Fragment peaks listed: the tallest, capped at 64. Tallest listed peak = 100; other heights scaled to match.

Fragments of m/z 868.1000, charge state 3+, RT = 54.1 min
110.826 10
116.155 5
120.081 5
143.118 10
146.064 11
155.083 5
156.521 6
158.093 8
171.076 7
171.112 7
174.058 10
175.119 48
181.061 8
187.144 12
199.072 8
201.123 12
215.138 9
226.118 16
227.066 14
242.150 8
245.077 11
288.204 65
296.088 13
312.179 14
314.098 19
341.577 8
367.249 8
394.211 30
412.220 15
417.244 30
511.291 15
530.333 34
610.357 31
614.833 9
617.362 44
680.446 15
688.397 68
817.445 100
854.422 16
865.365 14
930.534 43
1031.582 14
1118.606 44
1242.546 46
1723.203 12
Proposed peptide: VPQSVVDEEDSGLQSTLEASLELR isolated at M+1 (strong)
Mods: none
Formula: C109H181N29O44
Monoisotopic mass: 2600.2817 Da
Protein's organism: Homo sapiens
Neutral mass: 2601.278 Da (M+1 peak)
Order not shown by the fragments: V1-S4, D7-E8, E9-G12, L13-Q14
Ions assigned: 817.445 y7, 688.397 y6, 288.204 y2, 175.119 y1, 1242.546 b12, 617.362 y5, 1118.606 y10, 930.534 y8, 530.333 y4, 610.357 b6, 394.211 b4-H2O, 417.244 y3, 226.118 int PQ, 854.422 b8, 412.220 b4, 511.291 b5, 227.066 int DE-H2O, 1031.582 y9, 201.123 int SL, 187.144 int TL-CO, 245.077 int DE, 143.118 int GL-CO, 215.138 int TL, 614.833 y11-H2O++, 242.150 int LQ, 158.093 y1-NH3, 171.112 int GL

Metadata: Sample origin: Homo sapiens. Digestion was done with trypsin. Frag. method: HCD.